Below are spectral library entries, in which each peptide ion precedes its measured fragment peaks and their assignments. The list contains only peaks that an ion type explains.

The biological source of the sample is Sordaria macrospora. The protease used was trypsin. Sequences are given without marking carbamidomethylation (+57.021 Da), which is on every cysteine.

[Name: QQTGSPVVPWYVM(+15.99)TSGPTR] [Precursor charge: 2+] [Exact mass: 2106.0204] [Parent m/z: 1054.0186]
1786.9053 | 7 = y17-64
1749.8594 | 4 = y16
1692.8525 | 3 = y15
1628.8489 | 2 = y15-64
1605.8091 | 34 = y14
1541.8098 | 29 = y14-64
1508.7566 | 2 = y13
1444.7578 | 2 = y13-64
1409.6921 | 16 = y12
1345.6946 | 12 = y12-64
1310.6221 | 100 = y11
1246.6265 | 72 = y11-64
1213.5659 | 3 = y10
1045.0107 | 14 = prec-18^2
1027.4885 | 5 = y9
963.4905 | 3 = y9-64
864.4235 | 4 = y8
797.4163 | 5 = b8
780.3848 | 3 = b8-17
779.4033 | 10 = b8-18
765.3577 | 3 = y7
701.3577 | 2 = y7-64
698.3469 | 2 = b7
681.3218 | 6 = b7-17
680.3356 | 5 = b7-18
655.8122 | 5 = y11^2
618.3229 | 3 = y6
517.2732 | 2 = y5
502.2252 | 5 = b5
485.1987 | 11 = b5-17
484.2154 | 8 = b5-18
430.2393 | 2 = y4
398.1657 | 3 = b4-17
358.1727 | 2 = b3
341.1440 | 4 = b3-17
340.1607 | 3 = b3-18
296.1968 | 5 = internal PVV
257.1245 | 7 = b2
240.0972 | 7 = b2-17
239.1137 | 6 = b2-18
197.1281 | 7 = internal PV
169.1332 | 7 = internal PV-28
Conf.: 0.99